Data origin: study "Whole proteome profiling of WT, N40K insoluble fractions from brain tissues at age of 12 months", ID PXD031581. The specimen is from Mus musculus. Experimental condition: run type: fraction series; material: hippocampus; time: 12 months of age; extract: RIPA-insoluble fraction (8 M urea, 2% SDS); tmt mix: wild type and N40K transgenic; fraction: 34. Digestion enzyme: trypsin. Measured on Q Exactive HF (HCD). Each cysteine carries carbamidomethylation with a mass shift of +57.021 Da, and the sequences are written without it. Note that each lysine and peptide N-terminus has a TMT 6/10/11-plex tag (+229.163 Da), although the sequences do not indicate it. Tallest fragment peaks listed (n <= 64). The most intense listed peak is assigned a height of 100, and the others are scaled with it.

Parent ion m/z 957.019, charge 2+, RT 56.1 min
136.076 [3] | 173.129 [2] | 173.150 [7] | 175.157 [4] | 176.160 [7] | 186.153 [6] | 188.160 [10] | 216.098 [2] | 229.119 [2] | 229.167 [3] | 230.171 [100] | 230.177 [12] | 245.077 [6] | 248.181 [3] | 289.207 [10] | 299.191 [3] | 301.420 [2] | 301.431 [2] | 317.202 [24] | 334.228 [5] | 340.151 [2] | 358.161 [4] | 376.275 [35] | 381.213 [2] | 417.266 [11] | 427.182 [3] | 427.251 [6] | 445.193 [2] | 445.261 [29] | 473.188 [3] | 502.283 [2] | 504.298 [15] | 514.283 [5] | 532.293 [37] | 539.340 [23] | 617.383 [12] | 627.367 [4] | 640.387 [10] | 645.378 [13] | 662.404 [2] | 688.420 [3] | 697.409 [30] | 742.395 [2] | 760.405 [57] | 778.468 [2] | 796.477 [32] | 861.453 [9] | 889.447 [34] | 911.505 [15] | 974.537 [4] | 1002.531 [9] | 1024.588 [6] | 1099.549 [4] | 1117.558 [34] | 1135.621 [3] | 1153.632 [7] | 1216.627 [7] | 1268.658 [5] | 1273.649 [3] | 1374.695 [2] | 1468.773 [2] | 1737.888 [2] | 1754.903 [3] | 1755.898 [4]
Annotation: y1 +K at 376.28, y2 +Y at 539.34, y3 +T at 640.39, y4 +G at 697.41, y5 +V at 796.48, y6 +D at 911.51, y7 +I at 1024.59, y8 +E at 1153.63, y9 +D at 1268.66, y11 +SI at 1468.77, b1 +S at 317.20, b2 +Q at 445.26, b3 +S at 532.29, b4 +I at 645.38, b5 +D at 760.41, b6 +E at 889.45, b7 +I at 1002.53, b8 +D at 1117.56, b9 +V at 1216.63, b10 +G at 1273.65, b11 +T at 1374.70, y5-18 at 778.47, y8-18 at 1135.62, b2-18 at 427.25, b3-18 at 514.28, b4-18 at 627.37, b5-18 at 742.40, b8-18 at 1099.55, a1 at 289.21, a2 at 417.27, a3 at 504.30, a4 at 617.38, a6 at 861.45, a7 at 974.54, int QS at 216.10, int ID at 229.12, int DE at 245.08, int IDE-18 at 340.15, int IDE at 358.16, int SIDE at 445.19, int DEID at 473.19, immonium Y at 136.08, whole tag at 230.17
Putative peptide: SQSIDEIDVGTYK [very high, 99%]
Molecular formula: C78[13C]8H139N17[15N]2O29; Theoretical neutral mass: 1912.0195 Da; Matched intensity: 88%; Bonds covered: 12 of 12; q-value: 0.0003; Measured neutral mass: 1912.023 Da